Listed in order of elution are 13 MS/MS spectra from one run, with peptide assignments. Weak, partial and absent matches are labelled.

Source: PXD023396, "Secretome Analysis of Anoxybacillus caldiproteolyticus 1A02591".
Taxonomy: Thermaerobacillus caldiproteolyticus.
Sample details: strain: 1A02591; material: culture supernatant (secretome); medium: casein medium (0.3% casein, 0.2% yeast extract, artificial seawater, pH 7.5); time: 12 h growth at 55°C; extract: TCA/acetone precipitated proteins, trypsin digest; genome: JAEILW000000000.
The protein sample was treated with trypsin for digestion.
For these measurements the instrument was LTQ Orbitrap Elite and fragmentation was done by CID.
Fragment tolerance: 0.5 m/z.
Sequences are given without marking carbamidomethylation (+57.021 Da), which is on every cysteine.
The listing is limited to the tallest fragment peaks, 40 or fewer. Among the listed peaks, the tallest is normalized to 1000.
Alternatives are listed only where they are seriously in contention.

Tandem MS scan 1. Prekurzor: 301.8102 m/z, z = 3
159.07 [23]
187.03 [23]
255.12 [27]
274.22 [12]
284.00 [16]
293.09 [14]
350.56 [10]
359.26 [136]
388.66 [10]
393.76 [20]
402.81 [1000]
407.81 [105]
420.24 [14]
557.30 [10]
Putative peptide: ENATAQQAA
Reliability: 0.30
Peak annotations: 407.81 is b(8)²⁺

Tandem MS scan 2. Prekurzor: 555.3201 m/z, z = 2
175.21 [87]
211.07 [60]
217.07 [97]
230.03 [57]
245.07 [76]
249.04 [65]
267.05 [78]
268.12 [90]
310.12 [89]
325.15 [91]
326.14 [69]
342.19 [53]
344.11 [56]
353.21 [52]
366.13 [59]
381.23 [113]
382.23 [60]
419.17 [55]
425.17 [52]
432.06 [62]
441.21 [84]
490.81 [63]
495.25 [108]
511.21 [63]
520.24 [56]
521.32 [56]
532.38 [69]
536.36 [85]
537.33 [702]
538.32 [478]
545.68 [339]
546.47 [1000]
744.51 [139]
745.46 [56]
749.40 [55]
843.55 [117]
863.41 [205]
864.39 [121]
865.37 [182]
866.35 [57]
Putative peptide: EHVAIIDGKK
Reliability: 0.40
Peak annotations: 249.04 is b(2)-H2O | 267.05 is b(2) | 366.13 is b(3) | 419.17 is b(4)-H2O | 490.81 is y(9)²⁺ | 532.38 is b(5)-H2O | 546.47 is parent-H2O²⁺ | 744.51 is y(7) | 745.46 is y(7) isotope | 843.55 is y(8)

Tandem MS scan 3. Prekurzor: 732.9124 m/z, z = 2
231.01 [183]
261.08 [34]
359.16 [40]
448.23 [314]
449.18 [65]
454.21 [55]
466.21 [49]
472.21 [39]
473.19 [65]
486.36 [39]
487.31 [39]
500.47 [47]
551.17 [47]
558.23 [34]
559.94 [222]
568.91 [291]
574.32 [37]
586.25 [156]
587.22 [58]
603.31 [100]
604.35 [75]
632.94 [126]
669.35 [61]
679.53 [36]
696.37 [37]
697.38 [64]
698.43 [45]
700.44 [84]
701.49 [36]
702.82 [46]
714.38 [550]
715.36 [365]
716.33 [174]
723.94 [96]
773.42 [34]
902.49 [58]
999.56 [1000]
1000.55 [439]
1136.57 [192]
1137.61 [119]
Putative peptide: TVKHPETGEVIVR
Reliability: 0.98
Formula: C64H109N19O20; Protein match: DNA-directed RNA polymerase subunit beta' (rpoC, A0A7V9Z9X7); Location: 851-863
Peak annotations: 448.23 is b(4)-H2O | 466.21 is b(4) | 486.36 is y(4) | 500.47 is y(9)²⁺ | 559.94 is y(10)-H2O²⁺ | 568.91 is y(10)²⁺ | 632.94 is y(11)²⁺ | 723.94 is parent-H2O²⁺ | 773.42 is y(7) | 902.49 is y(8) | 999.56 is y(9) | 1000.55 is y(9) isotope | 1136.57 is y(10) | 1137.61 is y(10) isotope

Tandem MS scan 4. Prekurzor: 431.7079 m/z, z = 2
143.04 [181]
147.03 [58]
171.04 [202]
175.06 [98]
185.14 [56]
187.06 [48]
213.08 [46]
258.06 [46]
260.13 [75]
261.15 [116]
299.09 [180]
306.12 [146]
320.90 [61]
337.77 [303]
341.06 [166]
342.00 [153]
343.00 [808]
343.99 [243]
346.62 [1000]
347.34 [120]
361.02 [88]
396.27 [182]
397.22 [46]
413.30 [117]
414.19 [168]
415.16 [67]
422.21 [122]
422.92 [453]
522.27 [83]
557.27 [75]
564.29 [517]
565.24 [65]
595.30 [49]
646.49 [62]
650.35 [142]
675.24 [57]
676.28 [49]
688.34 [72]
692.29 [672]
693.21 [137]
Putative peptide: GIQEEMR
Reliability: 0.55
Peak annotations: 143.04 is a(2) | 171.04 is b(2) | 175.06 is y(1) | 299.09 is b(3) | 306.12 is y(2) | 337.77 is y(5)-H2O²⁺ | 346.62 is y(5)²⁺ | 422.92 is parent-H2O²⁺ | 557.27 is b(5) | 564.29 is y(4) | 565.24 is y(4) isotope | 675.24 is y(5)-NH3 | 688.34 is b(6) | 692.29 is y(5) | 693.21 is y(5) isotope

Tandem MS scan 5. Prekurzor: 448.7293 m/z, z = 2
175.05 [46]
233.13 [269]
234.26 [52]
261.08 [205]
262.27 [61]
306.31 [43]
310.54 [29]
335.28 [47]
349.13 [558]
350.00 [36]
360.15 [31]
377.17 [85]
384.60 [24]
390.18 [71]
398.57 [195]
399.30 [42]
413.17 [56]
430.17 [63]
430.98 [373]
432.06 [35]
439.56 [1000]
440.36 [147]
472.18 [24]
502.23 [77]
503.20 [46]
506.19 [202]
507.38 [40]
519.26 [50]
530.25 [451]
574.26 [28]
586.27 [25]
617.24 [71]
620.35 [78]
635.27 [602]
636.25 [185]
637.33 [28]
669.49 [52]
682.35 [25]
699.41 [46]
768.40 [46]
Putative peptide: EFTAVSSR
Reliability: 0.75
Peak annotations: 175.05 is y(1) | 349.13 is y(3) | 360.15 is b(3)-H2O | 430.17 is y(4)-H2O | 439.56 is parent-H2O²⁺ | 502.23 is y(5)-NH3 | 519.26 is y(5) | 530.25 is b(5)-H2O | 617.24 is b(6)-H2O | 620.35 is y(6) | 635.27 is b(6) | 636.25 is b(6) isotope

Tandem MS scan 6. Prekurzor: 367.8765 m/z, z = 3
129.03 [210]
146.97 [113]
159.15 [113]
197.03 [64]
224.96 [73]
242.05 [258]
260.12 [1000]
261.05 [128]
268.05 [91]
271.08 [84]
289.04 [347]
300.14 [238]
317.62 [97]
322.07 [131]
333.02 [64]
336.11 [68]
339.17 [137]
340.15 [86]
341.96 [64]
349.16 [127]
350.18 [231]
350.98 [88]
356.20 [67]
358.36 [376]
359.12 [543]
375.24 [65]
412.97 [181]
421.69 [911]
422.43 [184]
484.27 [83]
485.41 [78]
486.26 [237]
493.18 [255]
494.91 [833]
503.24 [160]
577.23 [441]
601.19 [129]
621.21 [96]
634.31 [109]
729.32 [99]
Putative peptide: IKEIDQDIK
Reliability: 0.98
Formula: C48H84N12O17; Protein match: Two-component system response regulator (Stage 0 sporulation protein F) (HNR31_001220, A0A7W0BYD2); Location: 68-76
Peak annotations: 129.03 is y(1)-H2O | 146.97 is y(1) | 224.96 is b(2)-NH3 | 242.05 is b(2) | 260.12 is y(2) | 300.14 is b(5)²⁺ | 375.24 is y(3) | 421.69 is b(7)²⁺ | 484.27 is b(4) | 494.91 is y(8)²⁺ | 503.24 is y(4)

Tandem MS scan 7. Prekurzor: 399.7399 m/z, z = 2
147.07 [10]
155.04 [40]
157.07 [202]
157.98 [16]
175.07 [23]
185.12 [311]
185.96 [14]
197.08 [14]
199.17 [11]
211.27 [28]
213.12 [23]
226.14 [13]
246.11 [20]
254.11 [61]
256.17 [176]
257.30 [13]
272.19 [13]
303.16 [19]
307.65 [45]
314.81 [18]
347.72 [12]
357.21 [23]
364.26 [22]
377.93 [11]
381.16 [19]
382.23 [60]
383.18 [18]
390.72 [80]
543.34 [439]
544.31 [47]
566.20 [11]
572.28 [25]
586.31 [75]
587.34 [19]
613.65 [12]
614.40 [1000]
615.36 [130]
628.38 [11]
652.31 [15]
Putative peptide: ALAPEAVK
Reliability: 0.85
Formula: C36H63N9O11; Protein match: Aspartate-semialdehyde dehydrogenase (asd, A0A7W0BXE3); Location: 82-89
Peak annotations: 157.07 is a(2) | 185.12 is b(2) | 256.17 is b(3) | 307.65 is y(6)²⁺ | 364.26 is y(7)²⁺ | 390.72 is parent-H2O²⁺ | 543.34 is y(5) | 544.31 is y(5) isotope | 614.40 is y(6) | 615.36 is y(6) isotope

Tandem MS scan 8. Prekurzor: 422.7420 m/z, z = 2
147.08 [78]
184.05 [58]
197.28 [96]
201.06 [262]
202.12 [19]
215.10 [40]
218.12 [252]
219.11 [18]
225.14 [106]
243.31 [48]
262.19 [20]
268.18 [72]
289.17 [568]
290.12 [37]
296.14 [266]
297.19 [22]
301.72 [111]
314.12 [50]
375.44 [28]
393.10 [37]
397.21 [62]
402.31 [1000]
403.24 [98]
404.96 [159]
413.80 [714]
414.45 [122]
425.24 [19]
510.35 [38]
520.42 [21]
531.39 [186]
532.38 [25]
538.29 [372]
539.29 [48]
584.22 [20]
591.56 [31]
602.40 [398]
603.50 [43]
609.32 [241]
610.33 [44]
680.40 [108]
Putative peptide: EIAELAAK
Reliability: 0.95
Formula: C37H65N9O13; Protein match: Dihydrolipoamide acetyltransferase component of pyruvate dehydrogenase complex (HNR31_000135, A0A7W0BWX4); Location: 330-337
Peak annotations: 147.08 is y(1) | 201.06 is y(2)-NH3 | 215.10 is a(2) | 218.12 is y(2) | 225.14 is b(2)-H2O | 289.17 is y(3) | 296.14 is b(3)-H2O | 301.72 is y(6)²⁺ | 314.12 is b(3) | 402.31 is y(4) | 403.24 is y(4) isotope | 413.80 is parent-H2O²⁺ | 425.24 is b(4)-H2O | 531.39 is y(5) | 532.38 is y(5) isotope | 538.29 is b(5)-H2O | 602.40 is y(6) | 603.50 is y(6) isotope | 609.32 is b(6)-H2O | 680.40 is b(7)-H2O

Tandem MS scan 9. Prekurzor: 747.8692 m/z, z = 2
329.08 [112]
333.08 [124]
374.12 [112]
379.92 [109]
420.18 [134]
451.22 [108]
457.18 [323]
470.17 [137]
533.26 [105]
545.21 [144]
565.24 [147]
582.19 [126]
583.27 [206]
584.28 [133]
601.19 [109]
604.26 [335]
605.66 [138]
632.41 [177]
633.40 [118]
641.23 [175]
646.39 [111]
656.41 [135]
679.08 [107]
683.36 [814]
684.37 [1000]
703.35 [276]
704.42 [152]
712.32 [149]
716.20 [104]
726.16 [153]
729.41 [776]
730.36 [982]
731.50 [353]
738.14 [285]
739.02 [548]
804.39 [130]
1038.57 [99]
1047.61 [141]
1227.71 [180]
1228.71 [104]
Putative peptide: INGYDQTVM(ox)PVNK
Reliability: 0.80
Peak annotations: 420.18 is a(4) | 457.18 is y(4) | 545.21 is b(5)-H2O | 604.26 is y(5) | 703.35 is y(6) | 704.42 is y(6) isotope | 739.02 is parent-H2O²⁺ | 804.39 is y(7) | 1038.57 is b(9) | 1047.61 is y(9)

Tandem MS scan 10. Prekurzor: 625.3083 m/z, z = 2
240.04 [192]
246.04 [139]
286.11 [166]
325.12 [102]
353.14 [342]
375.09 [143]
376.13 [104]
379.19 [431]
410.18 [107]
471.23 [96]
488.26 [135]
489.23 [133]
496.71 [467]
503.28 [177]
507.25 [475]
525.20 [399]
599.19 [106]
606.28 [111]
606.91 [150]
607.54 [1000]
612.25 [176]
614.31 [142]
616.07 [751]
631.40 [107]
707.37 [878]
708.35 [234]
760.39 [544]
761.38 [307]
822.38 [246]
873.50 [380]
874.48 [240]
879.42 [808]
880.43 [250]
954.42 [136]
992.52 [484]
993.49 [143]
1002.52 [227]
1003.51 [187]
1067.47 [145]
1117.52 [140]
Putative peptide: EQLGDSIQTMK
Reliability: 0.99
Formula: C51H88N14O20S; Protein match: 2-oxoglutarate ferredoxin oxidoreductase subunit alpha (HNR31_003389, A0A7V9Z9W7); Location: 179-189
Peak annotations: 240.04 is b(2)-H2O | 353.14 is b(3)-H2O | 379.19 is y(3) | 410.18 is b(4)-H2O | 496.71 is y(9)²⁺ | 507.25 is y(4) | 525.20 is b(5)-H2O | 612.25 is b(6)-H2O | 616.07 is parent-H2O²⁺ | 707.37 is y(6) | 708.35 is y(6) isotope | 822.38 is y(7) | 879.42 is y(8) | 880.43 is y(8) isotope | 954.42 is b(9)-H2O | 992.52 is y(9) | 993.49 is y(9) isotope

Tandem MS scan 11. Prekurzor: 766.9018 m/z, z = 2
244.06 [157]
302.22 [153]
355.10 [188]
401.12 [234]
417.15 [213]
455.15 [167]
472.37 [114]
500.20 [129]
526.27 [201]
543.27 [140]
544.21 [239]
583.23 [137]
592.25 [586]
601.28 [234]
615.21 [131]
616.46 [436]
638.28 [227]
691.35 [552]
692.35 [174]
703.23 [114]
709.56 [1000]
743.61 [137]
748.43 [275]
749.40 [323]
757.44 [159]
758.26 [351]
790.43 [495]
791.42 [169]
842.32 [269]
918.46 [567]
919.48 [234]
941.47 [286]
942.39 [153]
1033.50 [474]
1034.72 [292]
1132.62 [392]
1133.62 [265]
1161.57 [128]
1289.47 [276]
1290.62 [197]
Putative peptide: none found

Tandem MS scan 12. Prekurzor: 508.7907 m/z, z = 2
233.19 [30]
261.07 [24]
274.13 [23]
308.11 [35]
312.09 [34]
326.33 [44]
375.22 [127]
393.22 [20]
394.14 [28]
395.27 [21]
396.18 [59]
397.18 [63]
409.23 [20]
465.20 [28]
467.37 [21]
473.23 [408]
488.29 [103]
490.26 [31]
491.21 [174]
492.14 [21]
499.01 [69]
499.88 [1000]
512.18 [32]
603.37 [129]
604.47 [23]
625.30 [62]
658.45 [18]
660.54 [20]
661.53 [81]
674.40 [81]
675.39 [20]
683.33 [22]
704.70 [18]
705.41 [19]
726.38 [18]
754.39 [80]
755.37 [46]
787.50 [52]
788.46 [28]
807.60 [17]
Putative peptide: QTLADITVR
Reliability: 0.99
Formula: C43H77N13O15; Protein match: UDP-N-acetylglucosamine 2-epimerase (non-hydrolyzing) (HNR31_001324, A0A7W0BZX0); Location: 70-78
Peak annotations: 274.13 is y(2) | 326.33 is b(3)-NH3 | 375.22 is y(3) | 396.18 is b(4)-H2O | 397.18 is b(4)-NH3 | 488.29 is y(4) | 499.88 is parent-H2O²⁺ | 512.18 is b(5)-NH3 | 603.37 is y(5) | 604.47 is y(5) isotope | 625.30 is b(6)-NH3 | 674.40 is y(6) | 675.39 is y(6) isotope | 726.38 is b(7)-NH3 | 787.50 is y(7) | 788.46 is y(7) isotope

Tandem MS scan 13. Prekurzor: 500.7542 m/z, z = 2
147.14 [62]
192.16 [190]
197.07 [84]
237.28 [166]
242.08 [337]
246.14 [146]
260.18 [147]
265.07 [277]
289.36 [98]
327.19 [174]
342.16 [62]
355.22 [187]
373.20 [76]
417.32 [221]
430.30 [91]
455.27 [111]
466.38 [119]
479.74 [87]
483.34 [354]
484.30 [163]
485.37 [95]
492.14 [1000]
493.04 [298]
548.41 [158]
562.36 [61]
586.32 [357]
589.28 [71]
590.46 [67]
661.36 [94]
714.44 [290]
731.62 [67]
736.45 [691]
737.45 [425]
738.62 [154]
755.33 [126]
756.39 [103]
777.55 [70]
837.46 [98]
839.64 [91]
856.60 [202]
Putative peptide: YTFEVDVK
Reliability: 0.80
Peak annotations: 147.14 is y(1) | 237.28 is a(2) | 246.14 is y(2) | 265.07 is b(2) | 492.14 is parent-H2O²⁺ | 589.28 is y(5) | 736.45 is y(6) | 737.45 is y(6) isotope | 755.33 is b(6) | 837.46 is y(7)